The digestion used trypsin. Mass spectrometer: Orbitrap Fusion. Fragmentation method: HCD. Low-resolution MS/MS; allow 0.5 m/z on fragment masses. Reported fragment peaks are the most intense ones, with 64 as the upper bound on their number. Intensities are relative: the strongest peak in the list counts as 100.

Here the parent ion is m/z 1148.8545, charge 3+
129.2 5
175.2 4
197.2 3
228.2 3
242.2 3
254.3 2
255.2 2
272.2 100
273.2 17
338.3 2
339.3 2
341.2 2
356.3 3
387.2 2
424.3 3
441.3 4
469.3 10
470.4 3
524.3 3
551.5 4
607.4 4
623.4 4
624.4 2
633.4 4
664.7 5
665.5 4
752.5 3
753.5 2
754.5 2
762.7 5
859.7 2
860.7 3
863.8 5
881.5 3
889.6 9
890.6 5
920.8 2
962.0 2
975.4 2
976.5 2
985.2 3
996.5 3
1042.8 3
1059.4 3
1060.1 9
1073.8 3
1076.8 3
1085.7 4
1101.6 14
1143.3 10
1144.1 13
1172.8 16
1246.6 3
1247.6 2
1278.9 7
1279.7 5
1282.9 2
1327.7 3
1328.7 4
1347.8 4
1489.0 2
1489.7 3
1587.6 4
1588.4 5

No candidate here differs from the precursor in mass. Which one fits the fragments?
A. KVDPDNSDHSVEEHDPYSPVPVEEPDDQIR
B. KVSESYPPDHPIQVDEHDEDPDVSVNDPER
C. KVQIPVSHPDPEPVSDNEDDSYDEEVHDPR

Option C. Matched b and y ions by option: 3 for A, 5 for B and 32 for C.

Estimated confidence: 0.99
Peak identities:
175.2 → y1
228.2 → b2
272.2 → y2
356.3 → b3
387.2 → y3
469.3 → b4
470.4 → b4 isotope
524.3 → y4
551.5 → b10^2+
623.4 → y5
624.4 → y5 isotope
665.5 → b6
752.5 → b7
881.5 → y7
889.6 → b8
890.6 → b8 isotope
985.2 → b18^2+
996.5 → y8
1042.8 → b19^2+
1059.4 → y18^2+
1101.6 → b10
1172.8 → y20^2+
1246.6 → y10
1247.6 → y10 isotope
1327.7 → b12